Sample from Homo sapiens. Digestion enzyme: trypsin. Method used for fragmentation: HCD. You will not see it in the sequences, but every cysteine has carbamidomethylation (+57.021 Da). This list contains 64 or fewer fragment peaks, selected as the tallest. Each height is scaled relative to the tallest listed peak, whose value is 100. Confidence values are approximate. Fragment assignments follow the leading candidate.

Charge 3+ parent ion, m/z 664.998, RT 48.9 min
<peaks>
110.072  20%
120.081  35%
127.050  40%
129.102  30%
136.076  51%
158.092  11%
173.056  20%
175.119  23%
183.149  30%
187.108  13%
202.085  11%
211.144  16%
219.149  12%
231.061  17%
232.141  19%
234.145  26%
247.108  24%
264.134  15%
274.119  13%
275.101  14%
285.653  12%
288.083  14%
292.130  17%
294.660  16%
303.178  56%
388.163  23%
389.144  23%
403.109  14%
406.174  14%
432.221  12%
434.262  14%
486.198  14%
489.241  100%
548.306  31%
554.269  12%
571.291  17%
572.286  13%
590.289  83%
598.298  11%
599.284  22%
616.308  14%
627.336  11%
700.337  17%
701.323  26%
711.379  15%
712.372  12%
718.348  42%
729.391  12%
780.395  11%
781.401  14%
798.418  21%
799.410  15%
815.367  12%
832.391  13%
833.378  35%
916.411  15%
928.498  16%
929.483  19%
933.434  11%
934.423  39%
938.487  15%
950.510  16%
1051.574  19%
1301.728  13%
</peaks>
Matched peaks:
y(1) 175.119
y(2) 232.141
y(3) 303.178
y(4) 432.221
y(5) 489.241
y(6) 590.289
y(7) 718.348
y(8) 832.391
y(9) 933.434
b(2) 292.130
b(3) 406.174
b(5) 616.308
b(6) 729.391
y(1)-NH3 158.092
y(7)-H2O 700.337
y(7)-NH3 701.323
y(8)-NH3 815.367
y(9)-NH3 916.411
b(2)-H2O 274.119
b(2)-NH3 275.101
b(3)-H2O 388.163
b(3)-NH3 389.144
b(4)-NH3 486.198
b(5)-H2O 598.298
b(5)-NH3 599.284
b(6)-H2O 711.379
b(6)-NH3 712.372
b(7)-H2O 798.418
a(2) 264.134
PI-CO internal 183.149
PI internal 211.144
imm. Y 136.076
Sequence: QYNPILSMLTNQTGEAGR
Estimated confidence: 99%
Explained intensity: 56%
Backbone bonds with an ion: 13 of 17
Taxon: Homo sapiens
Stretches of unproven order: Q1-Y2, P4-I5, S7-L9